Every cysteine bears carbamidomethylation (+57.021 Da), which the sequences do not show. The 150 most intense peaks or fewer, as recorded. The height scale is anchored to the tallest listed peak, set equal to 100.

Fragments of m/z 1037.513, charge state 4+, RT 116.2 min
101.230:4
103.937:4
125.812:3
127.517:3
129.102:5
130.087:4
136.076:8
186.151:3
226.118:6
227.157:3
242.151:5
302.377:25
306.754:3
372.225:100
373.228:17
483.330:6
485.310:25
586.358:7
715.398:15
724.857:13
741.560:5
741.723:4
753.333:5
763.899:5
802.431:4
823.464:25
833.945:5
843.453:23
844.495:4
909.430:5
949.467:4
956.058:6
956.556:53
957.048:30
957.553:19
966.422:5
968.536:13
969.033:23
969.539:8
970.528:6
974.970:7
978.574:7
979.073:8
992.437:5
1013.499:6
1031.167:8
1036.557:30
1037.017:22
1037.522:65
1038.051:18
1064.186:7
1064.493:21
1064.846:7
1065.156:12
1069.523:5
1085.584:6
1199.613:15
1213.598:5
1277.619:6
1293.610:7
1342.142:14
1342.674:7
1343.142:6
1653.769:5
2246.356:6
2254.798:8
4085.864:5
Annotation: 372.225 = y3, 485.310 = y4, 586.358 = y5, 715.398 = y6, 843.453 = y7, 956.556 = y8, 1085.584 = y9, 1199.613 = y10, 483.330 = b4, 724.857 = b12²⁺, 974.970 = b16²⁺, 1213.598 = b20²⁺, 1277.619 = b21²⁺, 1342.142 = b22²⁺, 949.467 = b23³⁺, 1064.186 = b26³⁺, 129.102 = y1-H2O, 130.087 = y1-NH3, 226.118 = int(PQ), 242.151 = int(QL), 136.076 = Y immonium, 373.228 = y3 13C, 957.553 = y8 13C
Interpretation: KQLLSLTNQCFDIEEEVSKYQEYTNELQETLPQK as its M+1 isotope 0.90
PTMs: only the fixed ones; Theoretical neutral mass: 4145.0151 Da; Explained intensity: 45%; Bond coverage: 15 of 33; Precursor neutral mass: 4146.023 Da (M+1 peak); Stretches of unproven order: K1-L4, S5-D12, I13-E16, V17-Y20, P32-K34

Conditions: The biological source of the sample is Homo sapiens. Conditions of this sample: material: cultured breast cancer cells. Protease: trypsin. The data were collected using HCD fragmentation.